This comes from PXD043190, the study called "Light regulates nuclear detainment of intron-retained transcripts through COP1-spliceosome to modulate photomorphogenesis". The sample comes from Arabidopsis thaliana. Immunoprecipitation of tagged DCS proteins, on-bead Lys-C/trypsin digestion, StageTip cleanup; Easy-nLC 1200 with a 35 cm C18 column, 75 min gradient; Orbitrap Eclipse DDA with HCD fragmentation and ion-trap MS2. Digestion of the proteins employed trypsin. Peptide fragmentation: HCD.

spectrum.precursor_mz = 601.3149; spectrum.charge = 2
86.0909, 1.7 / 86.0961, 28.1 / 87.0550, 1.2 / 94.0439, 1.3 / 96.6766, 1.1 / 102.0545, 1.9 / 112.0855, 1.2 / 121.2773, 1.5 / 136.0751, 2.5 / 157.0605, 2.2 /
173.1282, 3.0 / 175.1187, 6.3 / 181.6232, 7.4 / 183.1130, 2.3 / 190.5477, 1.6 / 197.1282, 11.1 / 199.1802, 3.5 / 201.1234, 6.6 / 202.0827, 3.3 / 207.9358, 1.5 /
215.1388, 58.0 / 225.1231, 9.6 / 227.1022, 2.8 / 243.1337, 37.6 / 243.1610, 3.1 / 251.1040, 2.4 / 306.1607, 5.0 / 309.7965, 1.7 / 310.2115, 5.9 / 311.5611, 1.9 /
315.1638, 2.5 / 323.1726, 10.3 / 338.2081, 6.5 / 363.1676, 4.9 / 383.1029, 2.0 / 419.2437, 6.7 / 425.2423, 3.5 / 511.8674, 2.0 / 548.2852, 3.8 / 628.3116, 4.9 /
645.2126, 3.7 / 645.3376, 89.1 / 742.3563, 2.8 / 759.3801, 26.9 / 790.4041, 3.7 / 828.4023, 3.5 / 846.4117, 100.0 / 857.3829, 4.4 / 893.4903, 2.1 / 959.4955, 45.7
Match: ELISNPELMR
Reliability: 0.99
Modified residues: none; Error: -1.7 ppm; Intensity explained: 87%; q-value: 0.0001; Precursor neutral mass: 1200.615 Da; Termini: one end was not made by the enzyme
Annotation: 846.4117 [y7+] | 645.3376 [y5+] | 215.1388 [a2+] | 959.4955 [y8+] | 243.1337 [b2+] | 86.0961 [immonium L/I] | 759.3801 [y6+] | 323.1726 [y5++] | 225.1231 [b2-H2O+] | 419.2437 [y3+] | 201.1234 [int IS] | 338.2081 [b3-H2O+] | 175.1187 [y1+] | 306.1607 [y2+] | 628.3116 [y5-NH3+] | 548.2852 [y4+] | 425.2423 [b4-H2O+] | 828.4023 [y7-H2O+] | 202.0827 [int SN] | 173.1282 [int IS-CO] | 742.3563 [y6-NH3+] | 227.1022 [int PE] | 315.1638 [int ISN] | 183.1130 [int IS-H2O] | 102.0545 [a1+] | 112.0855 [immonium R-NH3] | 87.0550 [immonium N]